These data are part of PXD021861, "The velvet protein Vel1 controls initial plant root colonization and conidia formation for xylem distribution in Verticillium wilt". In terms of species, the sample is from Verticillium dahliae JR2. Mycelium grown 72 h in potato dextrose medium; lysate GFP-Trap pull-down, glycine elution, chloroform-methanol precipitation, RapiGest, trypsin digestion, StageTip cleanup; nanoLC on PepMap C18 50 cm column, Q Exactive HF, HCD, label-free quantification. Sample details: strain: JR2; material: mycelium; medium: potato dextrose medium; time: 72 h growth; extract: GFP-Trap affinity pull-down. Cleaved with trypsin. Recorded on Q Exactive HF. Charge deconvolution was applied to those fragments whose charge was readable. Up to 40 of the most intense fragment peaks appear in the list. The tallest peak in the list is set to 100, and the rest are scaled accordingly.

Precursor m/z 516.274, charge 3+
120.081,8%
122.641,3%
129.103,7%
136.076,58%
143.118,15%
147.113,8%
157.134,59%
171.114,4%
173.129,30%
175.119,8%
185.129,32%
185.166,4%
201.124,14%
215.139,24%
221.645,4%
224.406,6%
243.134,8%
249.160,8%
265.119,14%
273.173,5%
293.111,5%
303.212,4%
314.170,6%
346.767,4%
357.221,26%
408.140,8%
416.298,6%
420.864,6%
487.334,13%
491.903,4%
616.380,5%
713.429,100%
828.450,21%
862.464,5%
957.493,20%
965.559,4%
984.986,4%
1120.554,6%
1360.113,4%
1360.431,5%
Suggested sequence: ALELYEDPEAIKR (99%)
Mods: none
Calculated monoisotopic mass: 1545.8039 Da
Matched intensity: 74%
Bond coverage: 11 of 12
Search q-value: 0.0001
Order taken from the database: A1-L2
What each peak is:
175.119 → y1
303.212 → y2
416.298 → y3
487.334 → y4
616.380 → y5
713.429 → y6
357.221 → y6++
828.450 → y7
957.493 → y8
1120.554 → y9
185.129 → b2
314.170 → b3
157.134 → a2
215.139 → LE-CO internal
243.134 → LE internal
265.119 → YE-CO internal
293.111 → YE internal
408.140 → YED internal
136.076 → imm. Y